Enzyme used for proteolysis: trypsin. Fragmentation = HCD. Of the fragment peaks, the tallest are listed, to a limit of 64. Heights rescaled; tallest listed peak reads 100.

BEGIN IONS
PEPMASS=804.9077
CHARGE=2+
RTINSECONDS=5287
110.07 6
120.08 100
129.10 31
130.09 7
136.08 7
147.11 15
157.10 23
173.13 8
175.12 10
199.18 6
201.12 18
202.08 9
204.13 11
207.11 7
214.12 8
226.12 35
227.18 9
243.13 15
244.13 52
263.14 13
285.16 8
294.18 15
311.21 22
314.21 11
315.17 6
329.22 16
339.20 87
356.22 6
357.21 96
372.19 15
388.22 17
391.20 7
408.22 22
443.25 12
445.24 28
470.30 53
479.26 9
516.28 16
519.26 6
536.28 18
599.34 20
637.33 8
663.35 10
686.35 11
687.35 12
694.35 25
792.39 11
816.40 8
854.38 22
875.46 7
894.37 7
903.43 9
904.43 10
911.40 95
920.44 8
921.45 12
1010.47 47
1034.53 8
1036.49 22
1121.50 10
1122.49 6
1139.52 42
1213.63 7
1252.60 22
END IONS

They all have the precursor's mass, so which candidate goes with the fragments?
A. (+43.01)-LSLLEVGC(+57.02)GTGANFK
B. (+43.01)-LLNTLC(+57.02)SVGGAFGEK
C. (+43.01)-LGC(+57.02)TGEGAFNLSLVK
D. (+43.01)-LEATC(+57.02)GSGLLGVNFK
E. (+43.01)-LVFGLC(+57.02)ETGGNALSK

Best fit: A

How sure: almost certain, 99%
Assignments:
120.08,F immonium
129.10,a1
130.09,y1-NH3
147.11,y1
157.10,b1
173.13,int SL-CO
199.18,int LL-CO
201.12,int SL
226.12,b2-H2O
227.18,int LL
243.13,int LE
244.13,b2
294.18,y2
314.21,int SLL
329.22,a3
339.20,b3-H2O
356.22,int LLE
357.21,b3
391.20,y3-NH3
408.22,y3
443.25,int SLLE
470.30,b4
479.26,y4
519.26,y5-NH3
536.28,y5
599.34,b5
637.33,y6
694.35,y7
854.38,y8
894.37,y9-NH3
911.40,y9
1010.47,y10
1121.50,y11-H2O
1122.49,y11-NH3
1139.52,y11
1252.60,y12